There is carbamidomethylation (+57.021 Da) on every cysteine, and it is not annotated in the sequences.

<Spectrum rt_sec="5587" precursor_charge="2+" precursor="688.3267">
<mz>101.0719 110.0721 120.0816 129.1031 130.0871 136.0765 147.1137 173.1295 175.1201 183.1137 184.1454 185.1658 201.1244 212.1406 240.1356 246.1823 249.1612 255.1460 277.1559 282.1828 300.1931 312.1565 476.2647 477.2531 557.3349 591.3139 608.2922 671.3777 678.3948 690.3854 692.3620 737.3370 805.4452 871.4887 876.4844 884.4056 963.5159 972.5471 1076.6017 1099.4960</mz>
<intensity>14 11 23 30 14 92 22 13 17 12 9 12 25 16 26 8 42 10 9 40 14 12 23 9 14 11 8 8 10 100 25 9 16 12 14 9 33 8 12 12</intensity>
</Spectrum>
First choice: YLNTFEMCGLK
Assignment confidence: 99%
PTMs: only the fixed ones | Chemical formula: C61H94N14O18S2 | Calculated mass: 1374.6312 Da | Bonds covered: 6 of 10 | From protein: Octanoyltransferase (CAALFM_C103180WA, Q5AI42) | Location: 230-240 | Protein's organism: Candida albicans | Neutral mass: 1374.639 Da | Residues the ladder does not order: Y1-L2, N3-T4, C8-L10
Fragment assignments: 147.1137: y(1), 477.2531: y(4), 608.2922: y(5), 737.3370: y(6), 884.4056: y(7), 1099.4960: y(9), 277.1559: b(2), 129.1031: y(1)-H2O, 130.0871: y(1)-NH3, 300.1931: y(3)-NH3, 249.1612: a(2), 120.0816: immonium F, 136.0765: immonium Y

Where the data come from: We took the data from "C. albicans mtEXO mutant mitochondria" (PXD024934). Organism: Candida albicans. The protease here was trypsin. Fragmentation by HCD; spectra measured on LTQ Orbitrap Elite.